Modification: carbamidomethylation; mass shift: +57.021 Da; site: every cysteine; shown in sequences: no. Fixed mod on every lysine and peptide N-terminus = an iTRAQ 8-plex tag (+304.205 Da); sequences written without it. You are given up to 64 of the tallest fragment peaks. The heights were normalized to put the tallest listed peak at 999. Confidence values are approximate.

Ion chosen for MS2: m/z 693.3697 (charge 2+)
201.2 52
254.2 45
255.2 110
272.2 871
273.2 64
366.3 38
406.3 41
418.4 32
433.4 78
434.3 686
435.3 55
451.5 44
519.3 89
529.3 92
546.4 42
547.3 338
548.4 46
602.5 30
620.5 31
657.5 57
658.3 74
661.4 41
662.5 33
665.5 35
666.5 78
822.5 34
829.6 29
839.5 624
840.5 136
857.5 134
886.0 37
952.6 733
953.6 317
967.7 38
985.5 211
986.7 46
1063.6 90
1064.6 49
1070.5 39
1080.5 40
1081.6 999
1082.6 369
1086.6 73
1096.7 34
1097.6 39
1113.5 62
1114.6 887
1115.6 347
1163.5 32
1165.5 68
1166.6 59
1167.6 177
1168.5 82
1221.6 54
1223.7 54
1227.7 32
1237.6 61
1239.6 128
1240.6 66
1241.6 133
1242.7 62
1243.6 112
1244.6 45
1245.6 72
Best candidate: EIFYQEPR
Confidence: high
PTMs: only the fixed ones | Molecular formula: C57[13C]7H96N15[15N]O18 | Calculated monoisotopic mass: 1384.7294 Da | Backbone bonds with an ion: 5 of 7 | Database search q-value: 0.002 | Source protein: Proline-rich protein 3 (Prr3, Q6MG07) | Residues: 119-126 | Precursor neutral mass: 1384.725 Da
Assigned peaks: 254.2 = y(2)-H2O | 255.2 = y(2)-NH3 | 272.2 = y(2) | 406.3 = a(1) | 434.3 = b(1) | 435.3 = b(1) 13C | 519.3 = a(2) | 529.3 = y(4) | 547.3 = b(2) | 548.4 = b(2) 13C | 666.5 = a(3) | 822.5 = y(6)-NH3 | 829.6 = a(4) | 839.5 = y(6) | 840.5 = y(6) 13C | 857.5 = b(4) | 952.6 = y(7) | 953.6 = y(7) 13C | 967.7 = b(5)-H2O | 985.5 = b(5) | 986.7 = b(5) 13C | 1086.6 = a(6) | 1096.7 = b(6)-H2O | 1097.6 = b(6)-NH3 | 1114.6 = b(6) | 1115.6 = b(6) 13C

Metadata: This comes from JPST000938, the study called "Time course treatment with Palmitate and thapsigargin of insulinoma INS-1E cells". Organism of origin: Rattus rattus. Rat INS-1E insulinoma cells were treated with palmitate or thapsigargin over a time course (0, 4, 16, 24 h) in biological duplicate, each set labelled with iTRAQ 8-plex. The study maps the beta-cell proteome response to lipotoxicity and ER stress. Conditions of this sample: material: INS-1E insulinoma cells; strain: INS-1E. Digestion of the proteins employed trypsin. Data were collected with CID fragmentation on LTQ Orbitrap Velos. Fragments were measured at unit resolution, so match them within 0.5 m/z.